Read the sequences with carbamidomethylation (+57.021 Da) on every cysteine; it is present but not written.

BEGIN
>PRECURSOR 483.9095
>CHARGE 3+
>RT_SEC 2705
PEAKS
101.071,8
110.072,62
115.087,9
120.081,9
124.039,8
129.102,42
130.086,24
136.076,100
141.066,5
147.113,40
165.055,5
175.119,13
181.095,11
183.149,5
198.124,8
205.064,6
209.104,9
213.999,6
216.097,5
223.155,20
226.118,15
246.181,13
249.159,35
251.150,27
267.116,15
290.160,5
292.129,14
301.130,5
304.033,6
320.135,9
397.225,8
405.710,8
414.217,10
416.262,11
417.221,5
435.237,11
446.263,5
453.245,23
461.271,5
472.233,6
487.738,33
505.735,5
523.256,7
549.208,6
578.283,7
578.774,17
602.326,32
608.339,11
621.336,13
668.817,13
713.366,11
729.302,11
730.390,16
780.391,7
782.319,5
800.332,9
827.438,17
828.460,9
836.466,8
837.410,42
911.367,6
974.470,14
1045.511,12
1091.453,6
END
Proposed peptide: LYQAHGGDFSQVK
How sure: high, 99%
Theoretical neutral mass: 1448.7048 Da
Precursor mass error: +1.3 ppm
Cleavages seen: 9 of 12
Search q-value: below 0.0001
Measured neutral mass: 1448.707 Da
Labelled peaks: 101.071: imm(Q) | 110.072: imm(H) | 120.081: imm(F) | 129.102: y1-18 | 130.086: y1-17 | 136.076: imm(Y) | 147.113: y1 | 209.104: int. AH | 216.097: int. SQ | 246.181: y2 | 249.159: a2 | 292.129: int. YQ | 461.271: y4 | 487.738: y9^2+ | 523.256: y10^2+ | 578.283: y11-18^2+ | 578.774: y11-17^2+ | 608.339: y5 | 668.817: y12^2+ | 780.391: y7 | 837.410: y8 | 974.470: y9 | 1045.511: y10

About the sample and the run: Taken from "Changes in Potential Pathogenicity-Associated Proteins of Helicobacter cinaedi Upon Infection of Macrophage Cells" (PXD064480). Species: Helicobacter cinaedi CCUG 18818 = ATCC BAA-847. Proteome of Helicobacter cinaedi strain BAA-847 was profiled under standard culture conditions and after 24 h infection of M1-type macrophages derived from donor blood, to find proteins linked to pathogenicity and foam cell formation. The sample was digested using trypsin. Acquisition instrument: Q Exactive HF.